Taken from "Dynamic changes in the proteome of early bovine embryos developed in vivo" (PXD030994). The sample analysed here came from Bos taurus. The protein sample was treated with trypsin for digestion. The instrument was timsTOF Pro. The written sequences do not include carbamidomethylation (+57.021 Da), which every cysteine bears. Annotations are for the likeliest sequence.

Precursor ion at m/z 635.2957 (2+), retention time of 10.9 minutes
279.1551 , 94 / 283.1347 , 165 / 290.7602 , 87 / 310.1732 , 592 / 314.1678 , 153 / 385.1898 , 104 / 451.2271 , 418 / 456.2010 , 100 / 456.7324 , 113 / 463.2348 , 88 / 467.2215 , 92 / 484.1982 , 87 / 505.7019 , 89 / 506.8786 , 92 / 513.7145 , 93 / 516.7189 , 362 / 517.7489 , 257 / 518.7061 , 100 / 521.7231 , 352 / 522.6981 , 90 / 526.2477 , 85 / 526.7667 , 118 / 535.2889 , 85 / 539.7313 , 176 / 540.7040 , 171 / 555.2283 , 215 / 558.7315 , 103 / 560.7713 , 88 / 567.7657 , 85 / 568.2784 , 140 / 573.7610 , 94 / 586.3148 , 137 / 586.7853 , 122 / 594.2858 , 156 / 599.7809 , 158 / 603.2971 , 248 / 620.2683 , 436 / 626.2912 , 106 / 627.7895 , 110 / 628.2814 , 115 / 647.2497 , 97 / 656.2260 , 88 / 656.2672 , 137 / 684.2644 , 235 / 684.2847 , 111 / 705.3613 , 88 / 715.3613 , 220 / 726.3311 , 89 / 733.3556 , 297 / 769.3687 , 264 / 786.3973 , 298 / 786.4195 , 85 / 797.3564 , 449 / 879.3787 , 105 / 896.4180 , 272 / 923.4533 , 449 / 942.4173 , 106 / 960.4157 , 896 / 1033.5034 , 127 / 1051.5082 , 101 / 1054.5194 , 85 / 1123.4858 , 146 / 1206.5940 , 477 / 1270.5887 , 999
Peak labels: b8 at 960.4157; y2 at 310.1732; b7 at 797.3564; y7 at 923.4533; int. HAEI at 451.2271; y6 at 786.3973; b7-CH4SO at 733.3556; b8-CH4SO at 896.4180; y6-NH3 at 769.3687; y8-NH3²⁺ at 517.7489; p-CH4SO²⁺ at 603.2971; y5 at 715.3613; b5 at 555.2283; y9²⁺ at 599.7809; int. AEI at 314.1678; b9 at 1123.4858; y4 at 586.3148; y8-H2O at 1033.5034; b6 at 684.2847; p-H2O²⁺ at 626.2912; b8-H2O at 942.4173; y6-NH3²⁺ at 385.1898; y8 at 1051.5082; y3-NH3 at 456.2010; b4 at 484.1982
Assignment: AM[Oxidation]QHAEIYYK, firm, 99%
PTMs: oxidation on M2
Elemental formula: C57H84N14O17S
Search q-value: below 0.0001
Neutral mass: 1268.577 Da
Residues the ladder does not order: none